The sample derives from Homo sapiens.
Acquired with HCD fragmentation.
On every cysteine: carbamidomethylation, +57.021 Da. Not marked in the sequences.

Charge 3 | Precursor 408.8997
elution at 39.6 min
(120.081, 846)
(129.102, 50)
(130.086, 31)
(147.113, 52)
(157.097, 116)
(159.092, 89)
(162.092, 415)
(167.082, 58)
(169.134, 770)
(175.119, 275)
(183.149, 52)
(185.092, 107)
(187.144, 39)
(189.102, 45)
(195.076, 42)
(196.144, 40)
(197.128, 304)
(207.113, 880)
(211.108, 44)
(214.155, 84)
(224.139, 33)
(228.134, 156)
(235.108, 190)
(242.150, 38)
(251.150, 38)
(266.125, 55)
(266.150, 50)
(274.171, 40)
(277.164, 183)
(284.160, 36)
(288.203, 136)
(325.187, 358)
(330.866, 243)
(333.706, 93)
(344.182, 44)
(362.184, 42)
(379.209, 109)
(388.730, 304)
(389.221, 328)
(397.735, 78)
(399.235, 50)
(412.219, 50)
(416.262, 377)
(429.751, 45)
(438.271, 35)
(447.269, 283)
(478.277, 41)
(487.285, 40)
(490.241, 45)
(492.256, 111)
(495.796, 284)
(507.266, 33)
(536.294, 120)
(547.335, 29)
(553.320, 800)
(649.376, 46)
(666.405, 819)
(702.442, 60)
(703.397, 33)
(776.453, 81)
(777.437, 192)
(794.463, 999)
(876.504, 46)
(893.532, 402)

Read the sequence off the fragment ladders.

The neutral mass is 1223.677 Da for the 3+ precursor at m/z 408.8997.

The y ions, taken from the C-terminus, build up from water plus a proton (19.018):
y1 175.119: +156.101 = R
y2 288.203: +113.084 = L/I
y3 416.262: +128.059 = Q
y4 553.320: +137.058 = H
y5 666.405: +113.085 = L/I
y6 794.463: +128.058 = Q
y7 893.532: +99.069 = V
Delta mass, final y ion to intact peptide (MH+): 331.15 = unidentified residues

The steps fix (331.15 Da)VQLHQLR, where a mass stands for residues that they leave open. Mass does not tell L from I, so L stands for either.

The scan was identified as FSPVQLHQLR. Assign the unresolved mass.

The gap of 331.15 is FSP, calculated 331.153.
Total: 1223.677 Da calculated, 1223.677 Da from the precursor.

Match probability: 99%
Interpreted peaks:
175.119,y1
288.203,y2
416.262,y3
553.320,y4
277.164,y4²⁺
666.405,y5
333.706,y5²⁺
794.463,y6
397.735,y6²⁺
893.532,y7
447.269,y7²⁺
495.796,y8²⁺
330.866,y8³⁺
235.108,b2
399.235,y3-NH3
536.294,y4-NH3
649.376,y5-NH3
777.437,y6-NH3
389.221,y6-NH3²⁺
876.504,y7-NH3
487.285,y8-NH3²⁺
207.113,a2
157.097,internal SP-CO
167.082,internal SP-H2O
169.134,internal PV-CO
185.092,internal SP
197.128,internal PV
214.155,internal QL-CO
228.134,internal VQ
242.150,internal QL
251.150,internal LH
266.125,internal HQ
266.150,internal SPV-H2O
284.160,internal SPV
325.187,internal PVQ
379.209,internal QLH
412.219,internal SPVQ
438.271,internal PVQL
478.277,internal VQLH
507.266,internal QLHQ
120.081,imm F